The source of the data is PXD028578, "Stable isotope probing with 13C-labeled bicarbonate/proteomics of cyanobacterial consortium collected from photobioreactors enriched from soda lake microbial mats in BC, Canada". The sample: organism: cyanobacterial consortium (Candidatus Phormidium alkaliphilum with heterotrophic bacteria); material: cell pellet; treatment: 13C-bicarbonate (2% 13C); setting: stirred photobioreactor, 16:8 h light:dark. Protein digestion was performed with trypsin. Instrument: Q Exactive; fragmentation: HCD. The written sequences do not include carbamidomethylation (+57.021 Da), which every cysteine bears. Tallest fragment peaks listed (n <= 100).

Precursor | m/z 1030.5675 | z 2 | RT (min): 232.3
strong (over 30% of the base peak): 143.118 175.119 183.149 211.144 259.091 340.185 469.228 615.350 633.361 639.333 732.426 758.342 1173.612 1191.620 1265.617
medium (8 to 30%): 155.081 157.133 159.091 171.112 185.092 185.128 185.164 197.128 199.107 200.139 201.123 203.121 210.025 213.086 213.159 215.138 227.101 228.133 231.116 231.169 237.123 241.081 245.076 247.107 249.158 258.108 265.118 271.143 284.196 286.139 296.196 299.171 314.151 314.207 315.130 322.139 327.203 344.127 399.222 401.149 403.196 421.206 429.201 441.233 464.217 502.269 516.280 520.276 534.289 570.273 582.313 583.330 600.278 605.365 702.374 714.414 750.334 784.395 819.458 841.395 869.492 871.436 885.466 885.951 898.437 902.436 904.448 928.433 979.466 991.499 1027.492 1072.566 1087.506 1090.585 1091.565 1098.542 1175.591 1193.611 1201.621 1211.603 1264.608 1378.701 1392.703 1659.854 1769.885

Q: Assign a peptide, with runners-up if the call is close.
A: LVTYGVVSGDVTPIEEIGLV
Match confidence: 0.99

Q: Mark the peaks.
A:
185.164,a(2)
213.159,b(2)
231.169,y(2)
284.196,int IGL
296.196,b(3)-18
314.207,b(3)
322.139,int TYG
340.185,int PIE
421.206,int VTYG
441.233,int TPIE
469.228,int PIEE
516.280,b(5)-18
534.289,b(5)
582.313,int PIEEI
605.365,a(6)
615.350,b(6)-18
633.361,b(6)
639.333,int PIEEIG
714.414,b(7)-18
732.426,b(7)
819.458,b(8)
869.492,y(8)
991.499,b(10)
1072.566,b(11)-18
1090.585,b(11)
1173.612,b(12)-18
1191.620,b(12)
1659.854,b(16)